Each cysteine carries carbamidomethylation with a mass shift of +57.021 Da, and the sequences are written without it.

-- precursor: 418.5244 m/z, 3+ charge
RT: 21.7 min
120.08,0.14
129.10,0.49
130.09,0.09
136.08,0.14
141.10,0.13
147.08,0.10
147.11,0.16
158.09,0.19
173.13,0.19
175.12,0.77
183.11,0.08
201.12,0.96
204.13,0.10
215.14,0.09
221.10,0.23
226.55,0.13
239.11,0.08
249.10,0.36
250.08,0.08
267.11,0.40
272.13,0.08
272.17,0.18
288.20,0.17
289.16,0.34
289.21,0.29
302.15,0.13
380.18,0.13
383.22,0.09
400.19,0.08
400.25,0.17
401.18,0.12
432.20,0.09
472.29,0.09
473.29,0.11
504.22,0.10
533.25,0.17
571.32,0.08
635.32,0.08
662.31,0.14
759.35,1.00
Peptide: DLEHPETCPR
Chance of being right: 99%
Formula: C51H80N16O19S
Precursor mass error: +0.6 ppm
Explained intensity: 52%
Backbone bonds with an ion: 5 of 9
Taxon: Fervidobacterium pennivorans
Precursor neutral mass: 1252.551 Da
Residues whose order the peaks leave open: D1-H4, P5-E6
Annotated peaks:
120.08,0.14 (unknown)
129.10,0.49 (unknown)
130.09,0.09 (unknown)
136.08,0.14 (unknown)
141.10,0.13 (unknown)
147.08,0.10 (unknown)
147.11,0.16 (unknown)
158.09,0.19 (y1-NH3)
173.13,0.19 (unknown)
175.12,0.77 (y1)
183.11,0.08 (unknown)
201.12,0.96 (a2)
204.13,0.10 (unknown)
215.14,0.09 (unknown)
221.10,0.23 (unknown)
226.55,0.13 (unknown)
239.11,0.08 (int EH-CO)
249.10,0.36 (int EH-H2O)
250.08,0.08 (unknown)
267.11,0.40 (int EH)
272.13,0.08 (unknown)
272.17,0.18 (y2)
288.20,0.17 (unknown)
289.16,0.34 (unknown)
289.21,0.29 (unknown)
302.15,0.13 (unknown)
380.18,0.13 (y6^2+)
383.22,0.09 (unknown)
400.19,0.08 (unknown)
400.25,0.17 (unknown)
401.18,0.12 (unknown)
432.20,0.09 (y3)
472.29,0.09 (unknown)
473.29,0.11 (unknown)
504.22,0.10 (y8-H2O^2+)
533.25,0.17 (y4)
571.32,0.08 (unknown)
635.32,0.08 (unknown)
662.31,0.14 (unknown)
759.35,1.00 (y6)

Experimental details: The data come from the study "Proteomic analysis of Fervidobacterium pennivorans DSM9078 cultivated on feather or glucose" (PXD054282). Sample from Fervidobacterium pennivorans DSM 9078. Conditions of this sample: strain: DSM 9078; genome: CP003260. The protease here was trypsin. Analysis was carried out on Orbitrap Exploris 480.